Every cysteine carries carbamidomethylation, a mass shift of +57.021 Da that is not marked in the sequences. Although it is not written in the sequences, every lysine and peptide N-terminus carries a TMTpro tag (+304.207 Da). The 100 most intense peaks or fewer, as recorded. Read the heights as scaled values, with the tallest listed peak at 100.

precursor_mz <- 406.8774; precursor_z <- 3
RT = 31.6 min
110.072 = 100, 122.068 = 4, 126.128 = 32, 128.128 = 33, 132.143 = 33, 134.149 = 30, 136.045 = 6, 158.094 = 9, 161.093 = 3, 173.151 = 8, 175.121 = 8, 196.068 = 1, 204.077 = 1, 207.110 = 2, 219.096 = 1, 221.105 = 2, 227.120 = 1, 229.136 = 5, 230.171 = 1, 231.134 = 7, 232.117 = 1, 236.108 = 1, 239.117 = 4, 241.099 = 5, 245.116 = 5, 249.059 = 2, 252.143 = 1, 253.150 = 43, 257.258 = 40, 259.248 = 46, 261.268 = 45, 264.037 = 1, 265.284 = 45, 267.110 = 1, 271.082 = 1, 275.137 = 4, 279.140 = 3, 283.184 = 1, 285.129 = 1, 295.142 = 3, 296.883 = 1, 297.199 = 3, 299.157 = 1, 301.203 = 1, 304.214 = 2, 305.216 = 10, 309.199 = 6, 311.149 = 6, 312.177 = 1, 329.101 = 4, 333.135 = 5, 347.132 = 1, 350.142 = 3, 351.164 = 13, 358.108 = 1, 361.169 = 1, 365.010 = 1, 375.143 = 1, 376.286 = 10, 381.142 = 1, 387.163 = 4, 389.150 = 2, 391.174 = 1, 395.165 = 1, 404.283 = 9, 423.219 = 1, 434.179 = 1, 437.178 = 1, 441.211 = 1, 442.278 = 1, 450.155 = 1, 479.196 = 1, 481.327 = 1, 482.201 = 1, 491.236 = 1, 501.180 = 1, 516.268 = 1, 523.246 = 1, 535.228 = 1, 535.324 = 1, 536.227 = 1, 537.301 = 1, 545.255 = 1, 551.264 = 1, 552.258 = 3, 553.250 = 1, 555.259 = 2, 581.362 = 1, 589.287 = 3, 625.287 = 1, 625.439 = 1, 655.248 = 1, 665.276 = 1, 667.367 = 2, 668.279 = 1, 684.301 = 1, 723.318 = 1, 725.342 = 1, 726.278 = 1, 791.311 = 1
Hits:
1. VMDQEHR (0.35)
2. none of these (0.65)
What each peak is: imm(H) at 110.072, reporter at 132.143, reporter at 128.128, reporter at 126.128, reporter at 134.149, whole tag at 305.216, a1 at 376.286, y1-NH3 at 158.094, b1 at 404.283, y1 at 175.121, y4-NH3 at 552.258, y4-H2O at 551.264, b2 at 535.324, y5 at 684.301, internal-QEH at 395.165, y2 at 312.177

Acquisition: Sample source (organism): Cricetulus griseus. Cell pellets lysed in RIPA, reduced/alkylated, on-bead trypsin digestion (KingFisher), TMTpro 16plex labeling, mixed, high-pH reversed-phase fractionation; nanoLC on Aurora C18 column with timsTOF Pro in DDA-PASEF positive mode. Sample details: run type: fraction series; strain: CHO-K1 GS; material: cells; extract: tryptic peptides, high pH reversed-phase fraction; fraction: fraction 1. Proteolysis: trypsin. Acquisition was done on timsTOF Pro.